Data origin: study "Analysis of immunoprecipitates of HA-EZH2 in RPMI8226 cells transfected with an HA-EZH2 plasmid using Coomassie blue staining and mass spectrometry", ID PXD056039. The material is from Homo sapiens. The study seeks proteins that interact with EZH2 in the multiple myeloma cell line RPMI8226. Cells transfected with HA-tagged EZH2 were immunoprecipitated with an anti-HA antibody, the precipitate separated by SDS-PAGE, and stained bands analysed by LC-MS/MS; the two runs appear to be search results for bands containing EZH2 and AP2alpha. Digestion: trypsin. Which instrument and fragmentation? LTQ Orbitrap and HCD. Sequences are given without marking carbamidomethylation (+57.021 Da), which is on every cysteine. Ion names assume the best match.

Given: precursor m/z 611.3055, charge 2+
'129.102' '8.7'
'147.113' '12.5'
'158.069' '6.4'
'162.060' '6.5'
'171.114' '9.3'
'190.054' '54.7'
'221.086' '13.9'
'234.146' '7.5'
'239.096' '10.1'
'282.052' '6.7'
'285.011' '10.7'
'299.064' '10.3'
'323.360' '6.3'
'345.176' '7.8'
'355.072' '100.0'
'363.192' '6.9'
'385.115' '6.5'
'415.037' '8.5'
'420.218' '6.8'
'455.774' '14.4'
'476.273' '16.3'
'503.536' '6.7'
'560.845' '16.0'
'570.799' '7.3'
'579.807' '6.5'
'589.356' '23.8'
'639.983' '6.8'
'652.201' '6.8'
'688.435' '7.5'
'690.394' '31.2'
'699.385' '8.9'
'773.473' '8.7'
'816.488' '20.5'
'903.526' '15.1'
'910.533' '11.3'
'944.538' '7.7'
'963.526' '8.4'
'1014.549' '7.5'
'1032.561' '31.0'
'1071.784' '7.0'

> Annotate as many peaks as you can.
y1 at 147.113; y2 at 234.146; y3 at 363.192; y4 at 476.273; y5 at 589.356; y6 at 688.435; y8 at 816.488; y9 at 903.526; y10 at 1032.561; b1 at 190.054; y1-H2O at 129.102; y3-H2O at 345.176; y10-H2O at 1014.549; a1 at 162.060

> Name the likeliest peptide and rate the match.
(ac)-M(ox)ESGAVLLESK (very strong, 99%)

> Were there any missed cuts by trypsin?
There are none.

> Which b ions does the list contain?
b1.